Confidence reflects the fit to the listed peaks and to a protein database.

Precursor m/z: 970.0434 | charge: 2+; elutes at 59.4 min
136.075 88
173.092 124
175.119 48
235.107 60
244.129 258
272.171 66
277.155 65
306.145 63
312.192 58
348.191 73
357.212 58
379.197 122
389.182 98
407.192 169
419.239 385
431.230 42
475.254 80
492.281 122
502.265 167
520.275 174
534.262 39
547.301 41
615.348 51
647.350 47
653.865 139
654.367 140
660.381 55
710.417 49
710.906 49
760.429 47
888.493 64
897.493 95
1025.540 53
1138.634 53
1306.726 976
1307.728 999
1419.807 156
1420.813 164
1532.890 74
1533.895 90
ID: TAAYLLPALQHLLDFPR
Confidence: very strong
Modified residues: none
Formula: C92H143N23O23
Calculated mass: 1938.0727 Da
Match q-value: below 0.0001
Measured neutral mass: 1938.072 Da
Residues whose order the peaks leave open: T1-A2, P7-A8, L9-Q10
Assignments: y1 = 175.119 | y2 = 272.171 | y3 = 419.239 | y4 = 534.262 | y5 = 647.350 | y6 = 760.429 | y7 = 897.493 | y9 = 1138.634 | y11 = 1306.726 | y11^2+ = 653.865 | y12 = 1419.807 | y13 = 1532.890 | b2 = 173.092 | b3 = 244.129 | b4 = 407.192 | b5 = 520.275 | b4-H2O = 389.182 | b5-H2O = 502.265 | b6-H2O = 615.348 | a4 = 379.197 | a5 = 492.281 | int AY = 235.107 | int YL = 277.155 | int AAY = 306.145 | int AYL = 348.191 | int PALQH = 547.301 | int PALQHL = 660.381 | imm. Y = 136.075 | y11^2+ isotope = 654.367 | y11 isotope = 1307.728 | y12 isotope = 1420.813 | y13 isotope = 1533.895

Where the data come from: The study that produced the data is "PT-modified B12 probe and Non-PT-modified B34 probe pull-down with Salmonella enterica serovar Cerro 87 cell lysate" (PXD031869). organism=Salmonella enterica subsp. enterica serovar Cerro. Pull-down of proteins from Salmonella enterica serovar Cerro 87 lysate using biotinylated DNA probes with or without phosphorothioate (PT) modification. The design compares proteins bound to the PT-modified probe (B12) with those bound to the non-PT probe (B34), which has the same sequence. The sample: strain: Cerro 87; material: cell lysate pull-down; medium: LB; treatment: PT-modified DNA probe B12 pull-down. The peptides result from digestion with trypsin. Instrument used: Q Exactive.